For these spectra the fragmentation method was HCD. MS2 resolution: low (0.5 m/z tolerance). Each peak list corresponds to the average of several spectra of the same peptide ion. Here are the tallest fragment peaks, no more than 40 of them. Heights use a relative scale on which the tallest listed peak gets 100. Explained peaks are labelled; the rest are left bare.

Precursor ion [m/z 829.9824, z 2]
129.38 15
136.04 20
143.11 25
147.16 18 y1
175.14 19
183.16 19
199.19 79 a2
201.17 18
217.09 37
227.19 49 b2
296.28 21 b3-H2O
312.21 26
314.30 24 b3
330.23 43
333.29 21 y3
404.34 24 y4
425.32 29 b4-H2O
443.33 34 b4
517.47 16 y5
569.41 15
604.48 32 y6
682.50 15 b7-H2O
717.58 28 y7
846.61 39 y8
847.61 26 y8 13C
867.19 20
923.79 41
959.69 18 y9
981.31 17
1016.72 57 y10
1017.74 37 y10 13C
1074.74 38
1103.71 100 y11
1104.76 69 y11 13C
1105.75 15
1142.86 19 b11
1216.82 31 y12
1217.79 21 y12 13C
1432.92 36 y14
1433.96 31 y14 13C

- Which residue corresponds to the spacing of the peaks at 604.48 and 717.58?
  For a gap of 113.10, the match is leucine or isoleucine (L/I), with residue mass 113.08.

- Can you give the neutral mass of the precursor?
  Using (m/z − 1.00728) × 2, the mass is 1657.950 Da.

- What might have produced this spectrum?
  LLSELSGLELSLASVK (confidence 0.99)

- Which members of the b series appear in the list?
  b2, b3, b4 and b11.

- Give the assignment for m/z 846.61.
  Peak at m/z 846.61, assigned y8: the last 8 residues (ELSLASVK), charge 1+.

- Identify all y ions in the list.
  y1, y3, y4, y5, y6, y7, y8, y9, y10, y11, y12 and y14.

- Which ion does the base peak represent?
  What appears at m/z 1103.71 is y11, namely the last 11 residues (SGLELSLASVK), charge 1+.